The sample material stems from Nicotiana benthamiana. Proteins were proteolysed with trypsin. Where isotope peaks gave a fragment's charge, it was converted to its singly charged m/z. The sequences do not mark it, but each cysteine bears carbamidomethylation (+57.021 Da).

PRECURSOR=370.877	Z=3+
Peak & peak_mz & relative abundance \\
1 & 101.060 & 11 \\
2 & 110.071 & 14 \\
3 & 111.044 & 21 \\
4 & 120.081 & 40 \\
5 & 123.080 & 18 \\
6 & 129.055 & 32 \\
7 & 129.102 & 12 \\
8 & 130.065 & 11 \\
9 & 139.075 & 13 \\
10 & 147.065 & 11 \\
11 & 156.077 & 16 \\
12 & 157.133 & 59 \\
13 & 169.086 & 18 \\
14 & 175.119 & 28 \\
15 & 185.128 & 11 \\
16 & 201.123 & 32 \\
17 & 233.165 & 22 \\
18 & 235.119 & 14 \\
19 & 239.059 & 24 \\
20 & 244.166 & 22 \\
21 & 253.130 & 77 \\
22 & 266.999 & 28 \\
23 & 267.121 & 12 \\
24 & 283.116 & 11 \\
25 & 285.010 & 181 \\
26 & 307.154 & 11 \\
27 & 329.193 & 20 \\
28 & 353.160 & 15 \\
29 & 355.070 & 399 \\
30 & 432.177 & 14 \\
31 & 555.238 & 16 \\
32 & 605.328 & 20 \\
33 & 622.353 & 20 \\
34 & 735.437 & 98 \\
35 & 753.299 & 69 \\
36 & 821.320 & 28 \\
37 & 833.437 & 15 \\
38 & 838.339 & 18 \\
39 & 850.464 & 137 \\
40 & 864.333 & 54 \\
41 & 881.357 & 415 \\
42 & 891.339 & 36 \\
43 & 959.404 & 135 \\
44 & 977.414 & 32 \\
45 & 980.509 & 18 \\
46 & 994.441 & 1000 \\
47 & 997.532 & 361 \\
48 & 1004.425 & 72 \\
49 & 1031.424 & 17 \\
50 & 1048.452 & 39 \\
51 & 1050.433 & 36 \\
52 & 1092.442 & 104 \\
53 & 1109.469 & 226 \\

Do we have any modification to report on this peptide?
No, none to report.

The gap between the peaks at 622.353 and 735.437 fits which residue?
It works out to 113.084, which fits leucine or isoleucine (L/I) (residue mass 113.084).

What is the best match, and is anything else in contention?
IFDIHRPGR
Estimated confidence: 99%

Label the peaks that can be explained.
ion	m/z
imm(H)	110.071
imm(F)	120.081
y1	175.119
a2	233.165
y3	329.193
y5-NH3	605.328
y5	622.353
y6	735.437
y7-NH3	833.437
y7	850.464
y8-NH3	980.509
y8	997.532